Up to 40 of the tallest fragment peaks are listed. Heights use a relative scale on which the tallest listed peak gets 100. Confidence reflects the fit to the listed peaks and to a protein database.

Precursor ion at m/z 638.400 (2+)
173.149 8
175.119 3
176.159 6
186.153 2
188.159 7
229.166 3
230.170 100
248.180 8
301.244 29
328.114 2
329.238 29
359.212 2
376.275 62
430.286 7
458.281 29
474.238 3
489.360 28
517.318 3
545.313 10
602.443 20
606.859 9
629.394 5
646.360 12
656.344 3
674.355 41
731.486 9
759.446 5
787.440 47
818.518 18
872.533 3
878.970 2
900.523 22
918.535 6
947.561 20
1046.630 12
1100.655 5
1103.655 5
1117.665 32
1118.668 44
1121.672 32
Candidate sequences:
- (tmt)-VESELLK(tmt) [0.50]
- (tmt)-VESELIK(tmt) [0.50]
Measured neutral mass: 1274.785 Da
What each peak is, taking the likeliest candidate: 376.275 (y1), 489.360 (y2), 602.443 (y3), 731.486 (y4), 818.518 (y5), 947.561 (y6), 329.238 (b1), 458.281 (b2), 545.313 (b3), 674.355 (b4), 787.440 (b5), 900.523 (b6), 656.344 (b4-H2O), 301.244 (a1), 430.286 (a2), 517.318 (a3), 646.360 (a4), 759.446 (a5), 872.533 (a6), 629.394 (prec-H2O^2), 230.170 (tag ion)

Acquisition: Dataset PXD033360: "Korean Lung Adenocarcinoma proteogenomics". This sample is of Homo sapiens origin. Cryo-pulverized tissue lysed in 8 M urea, reduced, alkylated, LysC/trypsin digested, TMT 10-plex labelled, high-pH reversed-phase fractionated (24 fractions), nanoLC C18 50 cm, 180 min gradient, Q Exactive DDA HCD. Sample details: material: lung tissue; clinical group: never-smoker lung adenocarcinoma without EGFR or ALK alteration; extract: tryptic peptides, high-pH reversed-phase fraction, global proteome; fraction: 11. Digestion enzyme: trypsin. Precursors were fragmented using HCD; instrument: Q Exactive.